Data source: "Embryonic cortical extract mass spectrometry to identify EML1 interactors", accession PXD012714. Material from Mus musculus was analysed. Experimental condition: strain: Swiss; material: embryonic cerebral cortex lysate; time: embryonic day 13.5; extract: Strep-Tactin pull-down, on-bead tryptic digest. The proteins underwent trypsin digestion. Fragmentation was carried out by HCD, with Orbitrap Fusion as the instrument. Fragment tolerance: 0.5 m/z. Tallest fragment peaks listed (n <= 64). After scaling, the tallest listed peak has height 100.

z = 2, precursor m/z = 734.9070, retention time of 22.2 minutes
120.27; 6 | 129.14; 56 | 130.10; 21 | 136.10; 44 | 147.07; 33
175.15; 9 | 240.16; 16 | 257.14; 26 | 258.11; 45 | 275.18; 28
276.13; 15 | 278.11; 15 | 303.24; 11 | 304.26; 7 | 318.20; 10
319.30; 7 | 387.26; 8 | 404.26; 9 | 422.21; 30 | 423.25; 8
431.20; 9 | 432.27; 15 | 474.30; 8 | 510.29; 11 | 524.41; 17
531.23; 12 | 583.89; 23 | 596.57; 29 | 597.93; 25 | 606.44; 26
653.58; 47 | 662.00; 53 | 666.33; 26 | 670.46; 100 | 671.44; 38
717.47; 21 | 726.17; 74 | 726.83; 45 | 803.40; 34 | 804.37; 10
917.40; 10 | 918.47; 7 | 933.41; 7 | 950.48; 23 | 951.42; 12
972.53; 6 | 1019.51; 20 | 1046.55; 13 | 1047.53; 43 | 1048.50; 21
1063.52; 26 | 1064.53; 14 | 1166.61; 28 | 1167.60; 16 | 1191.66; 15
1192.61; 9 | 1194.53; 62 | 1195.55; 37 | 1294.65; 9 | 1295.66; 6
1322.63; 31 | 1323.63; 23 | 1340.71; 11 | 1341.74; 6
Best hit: YNKLRQPFFQK
Match confidence: high, 99%
PTMs: none | Error: +0.5 ppm | Intensity explained: 68% | Bond coverage: 8 of 10 | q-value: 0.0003
Assigned peaks: 129.14 = y1-H2O, 147.07 = y1, 257.14 = y2-H2O, 258.11 = y2-NH3, 275.18 = y2, 278.11 = b2, 404.26 = y3-H2O, 422.21 = y3, 423.25 = y3 iso1, 524.41 = b8(2+), 596.57 = y9(2+), 597.93 = b9(2+), 653.58 = y10(2+), 662.00 = b10(2+), 666.33 = y5, 726.17 = prec-H2O(2+), 726.83 = prec-NH3(2+), 803.40 = b6, 804.37 = b6 iso1, 933.41 = y7-NH3, 950.48 = y7, 951.42 = y7 iso1, 1019.51 = a8, 1046.55 = y8-NH3, 1047.53 = b8, 1048.50 = b8 iso1, 1063.52 = y8, 1064.53 = y8 iso1, 1166.61 = a9, 1191.66 = y9, 1192.61 = y9 iso1, 1194.53 = b9, 1195.55 = b9 iso1, 1294.65 = a10, 1322.63 = b10, 1323.63 = b10 iso1